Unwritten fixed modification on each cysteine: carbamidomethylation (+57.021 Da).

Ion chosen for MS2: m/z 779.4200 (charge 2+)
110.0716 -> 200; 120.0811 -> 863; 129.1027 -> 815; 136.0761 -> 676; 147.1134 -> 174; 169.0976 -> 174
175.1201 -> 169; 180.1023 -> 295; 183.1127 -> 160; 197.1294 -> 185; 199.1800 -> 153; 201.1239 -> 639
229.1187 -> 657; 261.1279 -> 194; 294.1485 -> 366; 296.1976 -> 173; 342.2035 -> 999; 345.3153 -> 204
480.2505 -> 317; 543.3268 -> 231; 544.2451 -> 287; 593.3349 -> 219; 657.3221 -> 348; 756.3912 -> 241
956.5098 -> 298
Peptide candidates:
1) LDILM(ox)SLVLSYM(ox)K (99%)
Elemental formula: C70H120N14O21S2
Monoisotopic mass: 1556.8194 Da
Precursor error: +3.9 ppm
Protein match: RNA polymerase I-specific transcription initiation factor RRN3 (RRN3, Q9NYV6)
Protein positions: 314-326
Protein's organism: Homo sapiens
Residues whose order the peaks leave open: L1-D2, L4-M5, S6-L7, S10-Y11
Peak labels: 129.1027 (y1-H2O), 136.0761 (imm. Y), 147.1134 (y1), 201.1239 (a2), 229.1187 (b2), 261.1279 (internal LM(ox)), 294.1485 (y2), 342.2035 (b3), 544.2451 (y4), 657.3221 (y5), 756.3912 (y6), 956.5098 (y8)

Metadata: Organism of origin: Homo sapiens. Conditions of this sample: strain: Flp-In T-REx HEK293; material: cell lysate; genotype: stable expression of EGFP-CALCOCO1; treatment: bait: EGFP-CALCOCO1; extract: GFP immunoprecipitate. Enzymatic digestion was performed using trypsin. Measured on Q Exactive (HCD).